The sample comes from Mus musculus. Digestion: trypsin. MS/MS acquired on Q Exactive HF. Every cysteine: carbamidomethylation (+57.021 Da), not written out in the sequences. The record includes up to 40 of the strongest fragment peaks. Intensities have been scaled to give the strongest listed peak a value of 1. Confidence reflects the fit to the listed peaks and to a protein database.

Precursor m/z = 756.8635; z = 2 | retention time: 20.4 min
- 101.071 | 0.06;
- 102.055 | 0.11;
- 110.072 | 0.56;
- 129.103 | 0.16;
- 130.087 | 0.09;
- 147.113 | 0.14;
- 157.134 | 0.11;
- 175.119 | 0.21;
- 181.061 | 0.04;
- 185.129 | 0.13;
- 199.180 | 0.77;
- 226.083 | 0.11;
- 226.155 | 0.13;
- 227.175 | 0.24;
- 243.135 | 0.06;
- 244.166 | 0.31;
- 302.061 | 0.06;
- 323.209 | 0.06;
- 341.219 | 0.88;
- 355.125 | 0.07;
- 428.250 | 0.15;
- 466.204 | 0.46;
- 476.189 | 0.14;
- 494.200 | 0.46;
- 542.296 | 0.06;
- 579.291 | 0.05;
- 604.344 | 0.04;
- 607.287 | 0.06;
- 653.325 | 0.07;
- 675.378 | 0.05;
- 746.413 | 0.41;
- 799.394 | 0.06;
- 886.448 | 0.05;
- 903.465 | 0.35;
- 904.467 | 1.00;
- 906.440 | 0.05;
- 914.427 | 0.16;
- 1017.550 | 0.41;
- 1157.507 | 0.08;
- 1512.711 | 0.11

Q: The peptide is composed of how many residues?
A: 13 amino acid residues.

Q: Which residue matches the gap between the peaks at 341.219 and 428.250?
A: The residue mass of serine (S) is 87.032, which matches the gap of 87.031.

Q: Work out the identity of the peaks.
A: 147.113 [y1] | 244.166 [y2] | 341.219 [y3] | 428.250 [y4] | 542.296 [y5] | 799.394 [y7] | 914.427 [y8] | 1157.507 [y10] | 227.175 [b2] | 129.103 [y1-H2O] | 130.087 [y1-NH3] | 226.155 [y2-H2O] | 323.209 [y3-H2O] | 653.325 [y6-NH3] | 199.180 [a2] | 1512.711 [parent] | 101.071 [imm(Q)] | 102.055 [imm(E)]

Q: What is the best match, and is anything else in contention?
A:
1. LLENEDEQNSPPK - confident, 99%